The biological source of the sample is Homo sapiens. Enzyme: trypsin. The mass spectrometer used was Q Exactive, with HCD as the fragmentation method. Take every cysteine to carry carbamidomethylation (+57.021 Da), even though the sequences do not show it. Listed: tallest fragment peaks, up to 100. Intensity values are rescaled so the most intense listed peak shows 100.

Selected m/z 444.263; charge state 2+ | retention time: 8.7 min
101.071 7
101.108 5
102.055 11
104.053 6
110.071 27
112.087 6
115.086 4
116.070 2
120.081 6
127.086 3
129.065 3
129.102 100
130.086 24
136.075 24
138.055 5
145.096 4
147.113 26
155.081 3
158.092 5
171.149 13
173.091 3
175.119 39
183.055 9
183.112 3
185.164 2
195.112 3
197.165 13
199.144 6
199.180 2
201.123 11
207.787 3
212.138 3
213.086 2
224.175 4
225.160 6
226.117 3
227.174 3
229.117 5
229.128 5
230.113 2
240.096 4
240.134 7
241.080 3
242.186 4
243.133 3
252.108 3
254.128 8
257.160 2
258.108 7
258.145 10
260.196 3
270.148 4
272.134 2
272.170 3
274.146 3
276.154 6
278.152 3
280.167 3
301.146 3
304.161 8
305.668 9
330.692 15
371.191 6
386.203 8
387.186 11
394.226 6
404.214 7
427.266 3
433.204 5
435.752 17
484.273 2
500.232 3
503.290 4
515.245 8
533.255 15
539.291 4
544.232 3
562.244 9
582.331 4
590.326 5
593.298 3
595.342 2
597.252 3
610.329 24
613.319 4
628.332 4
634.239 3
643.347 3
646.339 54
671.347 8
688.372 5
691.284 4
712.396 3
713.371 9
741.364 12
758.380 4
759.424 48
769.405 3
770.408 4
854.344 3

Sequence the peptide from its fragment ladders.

The neutral mass calculated from the precursor m/z 444.263 and charge 2+ is 886.511 Da.

y series, reading in from the C-terminus, initial value water plus a proton (19.018):
y1 147.113: +128.095 = K
y2 276.154: +129.041 = E
y3 404.214: +128.060 = Q
y4 533.255: +129.041 = E
y5 646.339: +113.084 = L/I
y6 759.424: +113.085 = L/I
From the last y ion up to MH+: 128.09 = K

KLLEQEK matches; calculated mass 886.512 Da. The steps do not tell L from I, so the letters chosen there are not shown by the ladders.

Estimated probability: 0.95
Fragment ions: {"101.071": "imm. Q", "101.108": "a1", "102.055": "imm. E", "129.102": "y1-H2O", "130.086": "y1-NH3", "147.113": "y1", "224.175": "b2-H2O", "225.160": "b2-NH3", "242.186": "b2", "258.145": "y2-H2O", "276.154": "y2", "371.191": "LEQ internal", "386.203": "y3-H2O", "387.186": "y3-NH3", "404.214": "y3", "435.752": "p-NH3²⁺", "484.273": "LLEQ internal", "500.232": "LEQE internal", "515.245": "y4-H2O", "533.255": "y4", "595.342": "b5-NH3", "628.332": "y5-H2O", "646.339": "y5", "759.424": "y6"}